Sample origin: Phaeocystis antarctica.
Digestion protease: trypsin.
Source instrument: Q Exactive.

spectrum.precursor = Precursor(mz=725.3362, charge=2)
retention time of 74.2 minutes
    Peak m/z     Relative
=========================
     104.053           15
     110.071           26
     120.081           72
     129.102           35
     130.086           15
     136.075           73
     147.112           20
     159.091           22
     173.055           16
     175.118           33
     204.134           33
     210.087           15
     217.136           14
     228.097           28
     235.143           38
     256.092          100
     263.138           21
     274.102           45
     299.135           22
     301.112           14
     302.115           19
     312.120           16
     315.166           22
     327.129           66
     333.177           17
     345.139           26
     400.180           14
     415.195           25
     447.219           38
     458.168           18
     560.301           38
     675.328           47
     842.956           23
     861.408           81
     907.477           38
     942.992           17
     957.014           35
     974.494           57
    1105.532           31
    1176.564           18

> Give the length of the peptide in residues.
The peptide is 13 residues long.

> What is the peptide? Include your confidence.
DGTAMLWDLNEGK
Certainty: 99%

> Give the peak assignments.
immonium M (104.053), y1-H2O (129.102), y1-NH3 (130.086), y1 (147.112), immonium W (159.091), b2 (173.055), y2 (204.134), b3-H2O (256.092), b3 (274.102), internal-NEG (301.112), internal-WD (302.115), y3-H2O (315.166), b4-H2O (327.129), y3 (333.177), b4 (345.139), internal-LWD (415.195), y4 (447.219), b5-H2O (458.168), y5 (560.301), y6 (675.328), y7 (861.408), y8 (974.494), y9 (1105.532), y10 (1176.564)